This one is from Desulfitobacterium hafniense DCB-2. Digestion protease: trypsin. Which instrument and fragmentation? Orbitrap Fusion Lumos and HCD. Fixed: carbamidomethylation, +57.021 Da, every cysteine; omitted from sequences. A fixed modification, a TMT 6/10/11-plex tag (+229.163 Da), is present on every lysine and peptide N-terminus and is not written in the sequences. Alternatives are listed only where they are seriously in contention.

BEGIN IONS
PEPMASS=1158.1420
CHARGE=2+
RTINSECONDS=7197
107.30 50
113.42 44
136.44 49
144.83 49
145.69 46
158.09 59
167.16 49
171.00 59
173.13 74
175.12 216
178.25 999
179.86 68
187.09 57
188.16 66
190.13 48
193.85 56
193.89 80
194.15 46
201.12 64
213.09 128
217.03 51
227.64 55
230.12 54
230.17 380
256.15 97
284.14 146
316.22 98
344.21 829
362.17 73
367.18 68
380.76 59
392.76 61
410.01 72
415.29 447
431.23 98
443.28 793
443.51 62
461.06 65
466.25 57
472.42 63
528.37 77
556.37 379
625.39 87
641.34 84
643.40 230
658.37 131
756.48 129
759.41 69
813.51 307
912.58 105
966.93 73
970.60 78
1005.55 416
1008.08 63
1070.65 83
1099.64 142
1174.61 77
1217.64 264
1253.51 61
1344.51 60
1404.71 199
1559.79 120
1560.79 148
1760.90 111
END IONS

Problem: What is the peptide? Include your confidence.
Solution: NVISLGVGEPDFVTPWTVR
Assignment confidence: 99%
Lower-ranked matches: nothing close

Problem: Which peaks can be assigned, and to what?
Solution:
175.12: y1
658.37: y5
759.41: y6
1005.55: y8
1217.64: y10
1559.79: y14
344.21: b1
443.28: b2
556.37: b3
643.40: b4
756.48: b5
813.51: b6
912.58: b7
158.09: y1-NH3
641.34: y5-NH3
625.39: b4-H2O
316.22: a1
415.29: a2
528.37: a3
173.13: int IS-CO
201.12: int IS
213.09: int PD
256.15: int PW-CO
284.14: int PW
362.17: int DFV
230.17: intact tag
1560.79: y14 13C

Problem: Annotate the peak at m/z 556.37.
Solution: Peak m/z 556.37 -> b3: the first 3 residues (NVI), charge 1+.

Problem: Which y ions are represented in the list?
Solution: y1, y5, y6, y8, y10 and y14.